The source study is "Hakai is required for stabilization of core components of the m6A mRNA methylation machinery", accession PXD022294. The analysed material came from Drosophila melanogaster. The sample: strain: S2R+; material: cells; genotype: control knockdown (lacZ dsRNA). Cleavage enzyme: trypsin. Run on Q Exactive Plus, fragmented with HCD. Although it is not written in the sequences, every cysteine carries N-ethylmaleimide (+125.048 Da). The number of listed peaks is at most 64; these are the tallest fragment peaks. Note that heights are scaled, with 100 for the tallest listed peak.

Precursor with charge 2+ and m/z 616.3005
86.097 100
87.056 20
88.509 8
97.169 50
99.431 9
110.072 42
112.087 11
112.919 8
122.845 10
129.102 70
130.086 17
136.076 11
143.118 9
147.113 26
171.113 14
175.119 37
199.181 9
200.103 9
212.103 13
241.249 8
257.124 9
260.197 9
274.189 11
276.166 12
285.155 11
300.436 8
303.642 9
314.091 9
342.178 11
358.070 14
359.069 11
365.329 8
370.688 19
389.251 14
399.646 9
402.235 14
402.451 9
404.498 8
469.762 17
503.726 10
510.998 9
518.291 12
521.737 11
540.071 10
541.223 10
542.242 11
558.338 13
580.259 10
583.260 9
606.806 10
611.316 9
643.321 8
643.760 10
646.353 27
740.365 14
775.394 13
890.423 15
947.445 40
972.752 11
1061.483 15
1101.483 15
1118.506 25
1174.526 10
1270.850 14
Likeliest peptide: LGNGDEQELTR
ID confidence: 99%
Mods: none | Molecular formula: C49H82N16O21 | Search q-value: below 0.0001 | Measured neutral mass: 1230.586 Da | Residues the ladder does not order: none
Fragment assignments:
86.097	imm L/I
87.056	imm N
112.087	imm R-NH3
143.118	a2
171.113	b2
175.119	y1
276.166	y2
285.155	b3
342.178	b4
389.251	y3
518.291	y4
646.353	y5
775.394	y6
890.423	y7
947.445	y8
1061.483	y9
1101.483	y10-NH3
1118.506	y10